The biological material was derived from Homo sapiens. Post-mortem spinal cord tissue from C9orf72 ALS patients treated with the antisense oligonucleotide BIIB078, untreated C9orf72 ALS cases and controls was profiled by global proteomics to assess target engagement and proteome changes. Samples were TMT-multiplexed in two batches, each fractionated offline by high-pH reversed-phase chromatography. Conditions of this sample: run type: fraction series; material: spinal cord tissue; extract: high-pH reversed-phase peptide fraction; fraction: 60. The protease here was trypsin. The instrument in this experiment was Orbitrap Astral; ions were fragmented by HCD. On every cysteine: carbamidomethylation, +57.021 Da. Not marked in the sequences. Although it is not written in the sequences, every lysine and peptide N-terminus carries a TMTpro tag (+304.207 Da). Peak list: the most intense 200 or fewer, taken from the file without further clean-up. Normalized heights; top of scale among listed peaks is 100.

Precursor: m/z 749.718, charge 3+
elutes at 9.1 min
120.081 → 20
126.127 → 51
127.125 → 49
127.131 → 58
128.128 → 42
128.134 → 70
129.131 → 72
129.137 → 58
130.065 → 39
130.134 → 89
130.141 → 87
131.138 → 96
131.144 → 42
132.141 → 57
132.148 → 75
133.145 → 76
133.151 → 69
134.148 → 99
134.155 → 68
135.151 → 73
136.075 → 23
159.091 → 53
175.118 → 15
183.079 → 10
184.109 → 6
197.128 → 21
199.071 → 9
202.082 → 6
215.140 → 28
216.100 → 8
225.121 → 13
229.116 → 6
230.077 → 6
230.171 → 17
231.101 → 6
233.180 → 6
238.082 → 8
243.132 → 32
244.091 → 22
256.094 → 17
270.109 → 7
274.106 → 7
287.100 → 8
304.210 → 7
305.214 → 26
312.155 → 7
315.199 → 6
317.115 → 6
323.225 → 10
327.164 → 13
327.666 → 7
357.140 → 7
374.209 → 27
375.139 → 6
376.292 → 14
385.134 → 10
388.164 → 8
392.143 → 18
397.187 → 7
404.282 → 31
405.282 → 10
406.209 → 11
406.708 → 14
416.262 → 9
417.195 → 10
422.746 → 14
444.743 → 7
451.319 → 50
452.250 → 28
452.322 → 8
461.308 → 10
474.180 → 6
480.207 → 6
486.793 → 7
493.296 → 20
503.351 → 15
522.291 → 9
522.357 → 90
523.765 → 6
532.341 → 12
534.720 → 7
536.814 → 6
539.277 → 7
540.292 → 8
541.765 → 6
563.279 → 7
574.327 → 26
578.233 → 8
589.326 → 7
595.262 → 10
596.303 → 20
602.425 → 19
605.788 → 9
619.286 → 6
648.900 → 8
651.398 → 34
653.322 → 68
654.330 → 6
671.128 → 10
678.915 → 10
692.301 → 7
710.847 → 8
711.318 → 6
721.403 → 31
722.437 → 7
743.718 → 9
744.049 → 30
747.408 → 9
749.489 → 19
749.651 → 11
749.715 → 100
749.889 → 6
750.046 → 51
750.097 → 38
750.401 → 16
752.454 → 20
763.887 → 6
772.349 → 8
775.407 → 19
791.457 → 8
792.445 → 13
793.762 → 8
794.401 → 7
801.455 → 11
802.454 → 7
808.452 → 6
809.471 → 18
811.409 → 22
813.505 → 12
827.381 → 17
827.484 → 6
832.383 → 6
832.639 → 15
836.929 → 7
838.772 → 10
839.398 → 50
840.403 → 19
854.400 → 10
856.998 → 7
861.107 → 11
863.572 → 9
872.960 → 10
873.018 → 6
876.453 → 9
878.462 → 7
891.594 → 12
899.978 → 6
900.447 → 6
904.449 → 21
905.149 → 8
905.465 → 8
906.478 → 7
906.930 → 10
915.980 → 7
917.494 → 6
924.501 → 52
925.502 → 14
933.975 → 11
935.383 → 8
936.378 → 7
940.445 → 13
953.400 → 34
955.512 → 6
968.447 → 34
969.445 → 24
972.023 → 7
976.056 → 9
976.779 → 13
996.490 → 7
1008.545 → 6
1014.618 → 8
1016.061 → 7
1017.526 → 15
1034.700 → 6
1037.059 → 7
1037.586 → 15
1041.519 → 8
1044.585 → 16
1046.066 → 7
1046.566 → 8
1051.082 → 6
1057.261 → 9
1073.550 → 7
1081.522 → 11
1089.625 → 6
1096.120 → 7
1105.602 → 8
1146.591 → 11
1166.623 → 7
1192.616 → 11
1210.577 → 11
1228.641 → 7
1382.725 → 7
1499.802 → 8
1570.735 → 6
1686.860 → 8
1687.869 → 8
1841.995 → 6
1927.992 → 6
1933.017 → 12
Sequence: M(ox)SGGWELELN(deam)GTEAK 0.99
Modifications: oxidation on M1 and deamidation on N10; Elemental formula: C85[13C]14H157N19[15N]4O33S; Bonds covered: 14 of 14; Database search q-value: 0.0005; Protein: Complement component 1 Q subcomponent-binding protein, mitochondrial (C1QBP, Q07021); Protein's organism: Homo sapiens
Ions assigned: p+++ at 749.72 | tag reporter at 134.15 | tag reporter at 131.14 | y2 at 522.36 | tag reporter at 130.13 | tag reporter at 130.14 | tag reporter at 133.15 | tag reporter at 132.15 | tag reporter at 135.15 | tag reporter at 129.13 | tag reporter at 128.13 | tag reporter at 133.15 | tag reporter at 134.16 | b4 at 653.32 | tag reporter at 127.13 | tag reporter at 129.14 | tag reporter at 132.14 | W immonium at 159.09 | y6 at 924.50 | p+++ 13C at 750.05 | tag reporter at 126.13 | b5 at 839.40 | y1 at 451.32 | tag reporter at 127.13 | tag reporter at 128.13 | tag reporter at 131.14 | b6 at 968.45 | y3 at 651.40 | p-NH3+++ at 744.05 | b1 at 452.25 | tag ion at 305.21 | b6 13C at 969.45 | a5 at 811.41 | b6-CH4SO at 904.45 | b3 at 596.30 | y4 at 752.45 | b5-CH4SO at 775.41 | b5 13C at 840.40 | y5 at 809.47 | b7-CH4SO at 1017.53 | y7 at 1037.59 | y6 13C at 925.50 | y5-NH3 at 792.45 | b8 at 1210.58 | b7 at 1081.52 | p-H2O+++ at 743.72 | y5-H2O at 791.46 | int. SGGW at 388.16 | y1 13C at 452.32 | y8 at 1166.62 | b4-CH4SO at 589.33 | b2 at 539.28 | b4 13C at 654.33 | int. SGG at 202.08